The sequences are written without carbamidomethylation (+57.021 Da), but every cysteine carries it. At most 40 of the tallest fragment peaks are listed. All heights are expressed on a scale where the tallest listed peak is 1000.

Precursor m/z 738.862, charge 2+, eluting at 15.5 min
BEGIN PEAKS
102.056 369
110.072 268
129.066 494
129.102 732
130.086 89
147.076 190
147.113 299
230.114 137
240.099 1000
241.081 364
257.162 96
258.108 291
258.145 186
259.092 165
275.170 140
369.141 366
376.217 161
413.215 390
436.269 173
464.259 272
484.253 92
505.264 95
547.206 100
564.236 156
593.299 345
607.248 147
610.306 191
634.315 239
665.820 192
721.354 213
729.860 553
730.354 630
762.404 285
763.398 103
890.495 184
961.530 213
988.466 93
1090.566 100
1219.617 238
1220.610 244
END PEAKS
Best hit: EQEEAKKEETQK
Certainty: firm
Other contenders: none found
Modified residues: none | Formula: C60H101N17O26 | Theoretical neutral mass: 1475.7104 Da | Backbone bonds with an ion: 10 of 11 | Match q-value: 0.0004 | Stretches of unproven order: E1-Q2
Ions assigned: 240.099 -> b2-18, 129.102 -> y1-18, 730.354 -> precursor-17^2, 729.860 -> precursor-18^2, 413.215 -> b7-18^2, 102.056 -> a1, 369.141 -> b3-18, 241.081 -> b2-17, 147.113 -> y1, 258.108 -> b2, 762.404 -> y6, 634.315 -> y5, 1219.617 -> y10, 961.530 -> y8, 665.820 -> b11^2, 610.306 -> y10^2, 258.145 -> y2-17, 890.495 -> y7, 259.092 -> internal-EE, 376.217 -> y3, 275.170 -> y2, 230.114 -> a2, 1090.566 -> y9, 257.162 -> y2-18, 505.264 -> y4, 130.086 -> y1-17

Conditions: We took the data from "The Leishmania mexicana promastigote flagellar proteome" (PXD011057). The sample comes from Leishmania mexicana MHOM/GT/2001/U1103. The study defines the protein composition of the Leishmania mexicana promastigote flagellum. Promastigotes were deflagellated by calcium shock and mechanical shearing; isolated flagella and deflagellated cell bodies were each split into detergent-soluble and detergent-insoluble fractions, and the four fractions were compared by label-free spectral index quantitation (SINQ) to find proteins enriched in each. Calcium shock and shearing, sucrose gradient centrifugation, 1% octylglucoside soluble/insoluble split; SDS-PAGE lanes cut into eight gel slices, TCEP/iodoacetamide, PNGase F deglycosylation, trypsin digestion, C18 desalting; Ultimate 3000 RSLCnano coupled to Q Exactive Orbitrap. Sample conditions: run type: fraction series; time: promastigote stage; material: deflagellated cell bodies; extract: detergent-soluble (1% octylglucoside supernatant); fraction: gel slice 3. Enzyme used for proteolysis: trypsin. The peptides were measured on Q Exactive.